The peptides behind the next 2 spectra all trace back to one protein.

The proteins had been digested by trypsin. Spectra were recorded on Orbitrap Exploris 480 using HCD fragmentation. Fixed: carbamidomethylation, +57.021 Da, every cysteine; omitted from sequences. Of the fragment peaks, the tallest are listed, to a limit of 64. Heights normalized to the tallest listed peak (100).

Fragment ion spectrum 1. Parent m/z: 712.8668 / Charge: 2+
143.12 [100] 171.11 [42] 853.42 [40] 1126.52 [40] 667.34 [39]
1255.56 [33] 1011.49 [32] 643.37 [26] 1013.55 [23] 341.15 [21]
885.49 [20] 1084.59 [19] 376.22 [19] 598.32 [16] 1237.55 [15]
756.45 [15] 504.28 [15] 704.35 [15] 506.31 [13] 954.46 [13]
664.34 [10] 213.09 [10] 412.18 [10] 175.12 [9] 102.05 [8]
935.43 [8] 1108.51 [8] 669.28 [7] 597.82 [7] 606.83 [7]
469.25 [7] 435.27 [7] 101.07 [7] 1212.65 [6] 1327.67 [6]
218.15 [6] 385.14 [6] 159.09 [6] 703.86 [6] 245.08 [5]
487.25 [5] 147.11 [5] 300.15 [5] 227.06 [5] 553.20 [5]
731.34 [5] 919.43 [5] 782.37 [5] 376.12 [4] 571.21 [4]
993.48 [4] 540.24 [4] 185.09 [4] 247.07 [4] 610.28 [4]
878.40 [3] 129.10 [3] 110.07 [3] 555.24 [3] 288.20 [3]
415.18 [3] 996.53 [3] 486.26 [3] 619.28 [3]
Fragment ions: 175.12 [y1 +R] | 288.20 [y2 +I] | 435.27 [y3 +F] | 506.31 [y4 +A] | 643.37 [y5 +H] | 756.45 [y6 +I] | 885.49 [y7 +E] | 1013.55 [y8 +Q] | 1084.59 [y9 +A] | 1212.65 [y10 +Q] | 606.83 [y10++] | 1327.67 [y11 +D] | 664.34 [y11++] | 213.09 [b2 +PD] | 341.15 [b3 +Q] | 412.18 [b4 +A] | 540.24 [b5 +Q] | 669.28 [b6 +E] | 782.37 [b7 +I] | 919.43 [b8 +H] | 996.53 [y8-NH3] | 597.82 [y10-H2O++] | 598.32 [y10-NH3++] | 185.09 [a2] | 703.86 [p-H2O++] | 704.35 [p-NH3++] | 469.25 [int. IHAF] | 101.07 [Q immonium] | 102.05 [E immonium] | 110.07 [H immonium]
Best candidate: PDQAQEIHAFIR (high, 99%)

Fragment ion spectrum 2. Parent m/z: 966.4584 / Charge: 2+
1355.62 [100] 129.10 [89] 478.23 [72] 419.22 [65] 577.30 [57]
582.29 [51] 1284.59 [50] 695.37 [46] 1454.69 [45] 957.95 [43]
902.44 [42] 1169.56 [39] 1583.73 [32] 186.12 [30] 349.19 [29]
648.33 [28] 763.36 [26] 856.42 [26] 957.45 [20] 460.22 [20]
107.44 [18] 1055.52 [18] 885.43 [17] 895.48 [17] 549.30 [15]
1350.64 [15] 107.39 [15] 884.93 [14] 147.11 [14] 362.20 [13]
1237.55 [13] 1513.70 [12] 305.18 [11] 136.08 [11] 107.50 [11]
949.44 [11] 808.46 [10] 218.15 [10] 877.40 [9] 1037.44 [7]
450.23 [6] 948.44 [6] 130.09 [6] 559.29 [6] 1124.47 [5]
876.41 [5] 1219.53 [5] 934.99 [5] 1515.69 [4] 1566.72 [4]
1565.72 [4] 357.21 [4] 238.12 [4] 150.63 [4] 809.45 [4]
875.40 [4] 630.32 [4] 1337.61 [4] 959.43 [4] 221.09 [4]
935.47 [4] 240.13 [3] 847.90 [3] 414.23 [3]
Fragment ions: 147.11 [y1 +K] | 218.15 [y2 +A] | 305.18 [y3 +S] | 362.20 [y4 +G] | 419.22 [y5 +G] | 582.29 [y6 +Y] | 695.37 [y7 +L] | 808.46 [y8 +I] | 895.48 [y9 +S] | 1055.52 [y10 +C] | 1169.56 [y11 +N] | 1284.59 [y12 +D] | 1355.62 [y13 +A] | 1454.69 [y14 +V] | 1583.73 [y15 +E] | 856.42 [y16++ +K] | 884.93 [y17++ +G] | 221.09 [b2 +YG] | 349.19 [b3 +K] | 478.23 [b4 +E] | 577.30 [b5 +V] | 648.33 [b6 +A] | 763.36 [b7 +D] | 877.40 [b8 +N] | 1037.44 [b9 +C] | 1124.47 [b10 +S] | 1237.55 [b11 +I] | 1350.64 [b12 +L] | 1513.70 [b13 +Y] | 129.10 [y1-H2O] | 130.09 [y1-NH3] | 1337.61 [y13-H2O] | 1565.72 [y15-H2O] | 847.90 [y16-NH3++] | 876.41 [y17-NH3++] | 460.22 [b4-H2O] | 559.29 [b5-H2O] | 1219.53 [b11-H2O] | 450.23 [a4] | 549.30 [a5] | 957.45 [p-H2O++] | 957.95 [p-NH3++] | 186.12 [int. GK] | 357.21 [int. KEV] | 136.08 [Y immonium] | 885.43 [y17++ isotope] | 1566.72 [y15-H2O isotope]
Best candidate: YGKEVADNCSILYGGSAK (high, 99%)

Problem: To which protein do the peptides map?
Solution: Triosephosphate isomerase (tpiA, A0A139LST5, Bacteroides intestinalis).

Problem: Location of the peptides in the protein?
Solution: PDQAQEIHAFIR (180-191), YGKEVADNCSILYGGSAK (198-215).

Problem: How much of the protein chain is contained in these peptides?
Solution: 30 of 251 amino acid residues (12%).